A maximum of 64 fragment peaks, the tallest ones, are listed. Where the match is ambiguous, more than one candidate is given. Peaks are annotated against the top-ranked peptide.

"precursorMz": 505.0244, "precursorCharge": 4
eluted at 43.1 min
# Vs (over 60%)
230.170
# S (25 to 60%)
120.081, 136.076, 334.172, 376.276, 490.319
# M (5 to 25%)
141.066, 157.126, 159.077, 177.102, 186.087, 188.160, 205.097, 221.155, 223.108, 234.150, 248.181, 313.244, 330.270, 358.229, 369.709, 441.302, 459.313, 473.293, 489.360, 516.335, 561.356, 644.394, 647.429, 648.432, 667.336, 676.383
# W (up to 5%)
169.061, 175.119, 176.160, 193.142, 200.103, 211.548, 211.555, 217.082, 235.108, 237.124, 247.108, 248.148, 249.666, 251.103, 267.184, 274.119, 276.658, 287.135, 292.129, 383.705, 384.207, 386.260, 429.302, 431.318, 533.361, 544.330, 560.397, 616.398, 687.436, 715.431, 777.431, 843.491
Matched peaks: 376.276 [y1] | 490.319 [y2] | 561.356 [y3] | 676.383 [y4] | 777.431 [y5] | 459.313 [b2] | 516.335 [b3] | 644.394 [b4] | 715.431 [b5] | 843.491 [b7] | 473.293 [y2-NH3] | 544.330 [y3-NH3] | 441.302 [b2-H2O] | 221.155 [b2-H2O²⁺] | 249.666 [b3-H2O²⁺] | 330.270 [a1] | 431.318 [a2] | 616.398 [a4] | 687.436 [a5] | 141.066 [int(TG-H2O)] | 159.077 [int(TG)] | 177.102 [int(GF-CO)] | 186.087 [int(GQ)] | 200.103 [int(QA)] | 205.097 [int(GF)] | 217.082 [int(TD)] | 223.108 [int(SY-CO)] | 235.108 [int(FS)] | 251.103 [int(SY)] | 274.119 [int(GFS-H2O)] | 287.135 [int(TGQ)] | 292.129 [int(GFS)] | 120.081 [immonium F] | 136.076 [immonium Y] | 230.170 [tag ion]
Assignment: K(+229.16)TGQAAGFSYTDANK(+229.16) (80%); alternatively (+229.16)-KTGQAAGFSYTDANK(+229.16) (20%)
Too few site-determining ions to place the modification firmly.
Protein's organism: Mus musculus

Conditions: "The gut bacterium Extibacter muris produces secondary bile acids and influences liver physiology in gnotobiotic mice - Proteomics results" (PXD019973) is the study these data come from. The sample was sourced from Mus musculus. The proteins were cleaved with trypsin. The instrument used was Q Exactive HF.